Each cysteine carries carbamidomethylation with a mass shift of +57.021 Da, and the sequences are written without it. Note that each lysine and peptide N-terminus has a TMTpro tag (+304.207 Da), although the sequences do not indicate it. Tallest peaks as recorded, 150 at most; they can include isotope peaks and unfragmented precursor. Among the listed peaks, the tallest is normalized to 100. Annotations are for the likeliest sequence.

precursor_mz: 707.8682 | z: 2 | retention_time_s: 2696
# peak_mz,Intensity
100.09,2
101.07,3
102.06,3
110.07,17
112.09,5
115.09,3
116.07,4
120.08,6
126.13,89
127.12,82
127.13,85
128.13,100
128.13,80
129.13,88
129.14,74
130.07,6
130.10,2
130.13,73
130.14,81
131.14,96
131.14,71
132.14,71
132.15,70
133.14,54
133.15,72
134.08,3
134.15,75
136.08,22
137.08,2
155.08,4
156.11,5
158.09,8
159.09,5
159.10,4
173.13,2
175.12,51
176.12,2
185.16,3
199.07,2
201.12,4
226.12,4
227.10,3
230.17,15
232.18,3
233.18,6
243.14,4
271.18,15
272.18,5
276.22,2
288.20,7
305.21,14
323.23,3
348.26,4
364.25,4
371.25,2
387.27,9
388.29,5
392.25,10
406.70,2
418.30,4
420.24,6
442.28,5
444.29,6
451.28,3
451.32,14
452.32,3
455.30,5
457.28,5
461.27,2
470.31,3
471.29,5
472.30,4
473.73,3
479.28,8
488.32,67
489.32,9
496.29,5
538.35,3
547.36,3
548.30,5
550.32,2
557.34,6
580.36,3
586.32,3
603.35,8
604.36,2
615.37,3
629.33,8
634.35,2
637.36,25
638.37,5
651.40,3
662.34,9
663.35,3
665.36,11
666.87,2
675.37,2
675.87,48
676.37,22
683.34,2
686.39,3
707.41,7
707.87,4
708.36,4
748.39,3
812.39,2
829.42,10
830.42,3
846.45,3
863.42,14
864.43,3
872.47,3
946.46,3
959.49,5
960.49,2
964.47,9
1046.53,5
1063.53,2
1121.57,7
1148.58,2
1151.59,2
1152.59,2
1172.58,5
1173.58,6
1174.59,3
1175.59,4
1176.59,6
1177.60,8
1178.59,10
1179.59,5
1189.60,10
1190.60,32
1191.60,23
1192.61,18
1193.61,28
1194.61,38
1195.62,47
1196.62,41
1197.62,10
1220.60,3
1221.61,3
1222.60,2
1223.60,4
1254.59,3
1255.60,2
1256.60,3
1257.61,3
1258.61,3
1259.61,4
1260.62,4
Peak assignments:
112.09 → Imm-R-NH3
126.13 → reporter
127.12 → reporter
127.13 → reporter
128.13 → reporter
128.13 → reporter
129.13 → reporter
129.14 → reporter
130.13 → reporter
130.14 → reporter
131.14 → reporter
131.14 → reporter
132.14 → reporter
132.15 → reporter
133.14 → reporter
133.15 → reporter
134.15 → reporter
158.09 → y(1)-NH3
159.09 → Imm-W
175.12 → y(1)
176.12 → y(1) 13C
271.18 → y(2)-NH3
288.20 → y(2)
305.21 → intact tag
364.25 → a(1)
387.27 → y(3)
392.25 → b(1)
451.28 → a(2)
461.27 → b(2)-H2O
470.31 → y(4)-H2O
471.29 → y(4)-NH3
479.28 → b(2)
488.32 → y(4)
489.32 → y(4) 13C
586.32 → y(5)-NH3
603.35 → y(5)
637.36 → a(3)
638.37 → a(3) 13C
665.36 → b(3)
675.87 → p-CH4SO²⁺
676.37 → p-CH4SO²⁺ 13C
707.87 → p²⁺
748.39 → b(4)-CH4SO
812.39 → b(4)
863.42 → b(5)-CH4SO
864.43 → b(5)-CH4SO 13C
872.47 → y(7)-CH4SO
959.49 → y(8)-CH4SO
960.49 → y(8)-CH4SO 13C
964.47 → b(6)-CH4SO
1063.53 → b(7)-CH4SO
Putative peptide: SSWM[Oxidation]DTVIR - 0.99
Calculated monoisotopic mass: 1413.7247 Da
Precursor error: -2.0 ppm
Neutral mass: 1413.722 Da
Residues the ladder does not order: none

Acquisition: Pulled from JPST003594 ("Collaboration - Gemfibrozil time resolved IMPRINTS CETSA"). Origin (species): Homo sapiens. Recorded for this sample: strain: PC3; fraction: 8. The digesting enzyme was trypsin. Spectra were acquired by HCD fragmentation; the instrument was Q Exactive.